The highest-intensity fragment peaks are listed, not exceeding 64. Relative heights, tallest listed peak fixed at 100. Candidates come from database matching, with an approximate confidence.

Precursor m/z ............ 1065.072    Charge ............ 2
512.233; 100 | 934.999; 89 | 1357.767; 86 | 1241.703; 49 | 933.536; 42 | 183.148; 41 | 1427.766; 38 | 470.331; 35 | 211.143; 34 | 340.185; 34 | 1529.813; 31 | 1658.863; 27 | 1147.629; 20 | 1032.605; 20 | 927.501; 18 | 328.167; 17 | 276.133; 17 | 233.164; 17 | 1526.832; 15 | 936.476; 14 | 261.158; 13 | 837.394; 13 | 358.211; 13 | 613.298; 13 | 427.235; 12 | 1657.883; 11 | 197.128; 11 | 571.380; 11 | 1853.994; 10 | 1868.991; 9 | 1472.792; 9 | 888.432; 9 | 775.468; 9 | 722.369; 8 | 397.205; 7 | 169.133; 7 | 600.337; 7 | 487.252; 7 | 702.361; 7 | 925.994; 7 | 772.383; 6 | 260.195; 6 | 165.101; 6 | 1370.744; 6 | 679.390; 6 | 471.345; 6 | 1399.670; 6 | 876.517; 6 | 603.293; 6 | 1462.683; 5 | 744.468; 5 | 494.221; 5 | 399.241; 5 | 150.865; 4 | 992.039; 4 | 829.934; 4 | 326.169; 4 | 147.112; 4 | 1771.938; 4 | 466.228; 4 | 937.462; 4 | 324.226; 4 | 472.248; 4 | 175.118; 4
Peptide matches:
- FLPIEGDPIDVGTGFTPLLK, 99%
Molecular formula: C101H157N21O29 | Share of listed intensity explained: 67% | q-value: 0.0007 | Neutral mass: 2128.129 Da | Specificity: one end was not made by the enzyme | Residues whose order the peaks leave open: F1-L2, P8-I9, G14-F15, P17-L18
Marked peaks:
y1: 147.112
int(LP-28): 183.148
int(LP): 211.143
a2: 233.164
y2: 260.195
b2: 261.158
int(LPI): 324.226
int(DPI): 326.169
int(PIE): 340.185
b3: 358.211
int(PIEG): 397.205
y4: 470.331
int(PIEGD): 512.233
y5: 571.380
b5: 600.337
y13^2: 679.390
b7: 772.383
y7: 775.468
y16^2: 829.934
y8: 876.517
y18-18^2: 925.994
y9: 933.536
y18^2: 934.999
y10: 1032.605
y11: 1147.629
y13: 1357.767
y14: 1472.792
y15: 1529.813
y16: 1658.863
y17: 1771.938
y18: 1868.991

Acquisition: Proteins were subjected to digestion with trypsin. The mass spectrometer used was Q Exactive, with HCD as the fragmentation method.